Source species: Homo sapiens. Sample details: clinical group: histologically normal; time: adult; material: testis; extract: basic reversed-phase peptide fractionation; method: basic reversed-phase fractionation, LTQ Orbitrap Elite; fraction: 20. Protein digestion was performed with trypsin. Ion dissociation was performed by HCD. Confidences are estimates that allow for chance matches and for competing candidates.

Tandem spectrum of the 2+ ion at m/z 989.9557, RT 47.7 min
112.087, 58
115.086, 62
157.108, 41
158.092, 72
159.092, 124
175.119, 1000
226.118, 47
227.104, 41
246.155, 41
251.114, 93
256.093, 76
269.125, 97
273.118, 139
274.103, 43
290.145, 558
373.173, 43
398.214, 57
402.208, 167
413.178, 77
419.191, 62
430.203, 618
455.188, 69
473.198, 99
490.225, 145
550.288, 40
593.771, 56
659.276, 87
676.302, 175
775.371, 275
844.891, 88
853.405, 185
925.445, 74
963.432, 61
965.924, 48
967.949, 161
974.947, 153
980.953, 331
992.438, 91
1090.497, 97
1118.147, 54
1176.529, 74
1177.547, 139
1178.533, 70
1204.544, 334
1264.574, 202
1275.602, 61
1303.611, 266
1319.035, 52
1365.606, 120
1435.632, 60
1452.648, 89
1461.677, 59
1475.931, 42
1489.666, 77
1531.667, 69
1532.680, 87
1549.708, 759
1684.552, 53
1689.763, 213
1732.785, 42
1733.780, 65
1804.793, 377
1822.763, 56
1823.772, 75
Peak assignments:
y1 175.119
y2 290.145
y3 419.191
y4 490.225
y5 676.302
y6 775.371
y10 1177.547
y11 1264.574
y12 1365.606
y13 1452.648
y14 1549.708
y15(2+) 853.405
b3 274.103
b4 430.203
b12 1204.544
b13 1303.611
b16 1689.763
b17 1804.793
y1-H2O 157.108
y1-NH3 158.092
y2-NH3 273.118
y4-NH3 473.198
y5-NH3 659.276
y13-NH3 1435.632
y14-NH3 1532.680
y15-NH3(2+) 844.891
b3-H2O 256.093
b4-NH3 413.178
b12-H2O(2+) 593.771
a4 402.208
precursor-H2O(2+) 980.953
PSTS internal 373.173
Imm-R-NH3 112.087
Imm-W 159.092
Best hit: GSERPSTSSVSEVWAEDR [high]
Mass error: -3.0 ppm | Cleavages seen: 12 of 17 | Protein: Tudor domain-containing protein 3 (TDRD3, Q9H7E2) | Organism: Homo sapiens | Observed mass: 1977.897 Da | Residues the ladder does not order: G1-E3, S9-E12